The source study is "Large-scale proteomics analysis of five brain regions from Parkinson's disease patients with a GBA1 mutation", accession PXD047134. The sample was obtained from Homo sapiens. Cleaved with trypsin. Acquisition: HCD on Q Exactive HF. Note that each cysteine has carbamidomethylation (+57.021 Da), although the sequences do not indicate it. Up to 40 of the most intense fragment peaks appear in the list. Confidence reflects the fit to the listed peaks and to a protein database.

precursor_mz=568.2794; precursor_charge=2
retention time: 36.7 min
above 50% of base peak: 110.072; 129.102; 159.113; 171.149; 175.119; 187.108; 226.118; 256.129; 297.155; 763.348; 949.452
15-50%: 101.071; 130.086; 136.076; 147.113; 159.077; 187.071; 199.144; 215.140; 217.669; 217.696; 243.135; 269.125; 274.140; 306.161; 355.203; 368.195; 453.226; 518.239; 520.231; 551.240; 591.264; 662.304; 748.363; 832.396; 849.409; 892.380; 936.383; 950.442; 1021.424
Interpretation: SVSVTAAGQCR
Estimated confidence: confident, 99%
PTMs: only the fixed ones; Molecular formula: C44H78N16O17S; Theoretical neutral mass: 1134.5452 Da; Precursor mass error: -0.8 ppm; Share of listed intensity explained: 37%; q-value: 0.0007; Species: Homo sapiens
Marked peaks:
m/z 101.071: imm. Q
m/z 159.113: a2
m/z 175.119: y1
m/z 187.108: b2
m/z 256.129: b3-18
m/z 274.140: b3
m/z 355.203: b4-18
m/z 520.231: y4
m/z 591.264: y5
m/z 662.304: y6
m/z 763.348: y7
m/z 949.452: y9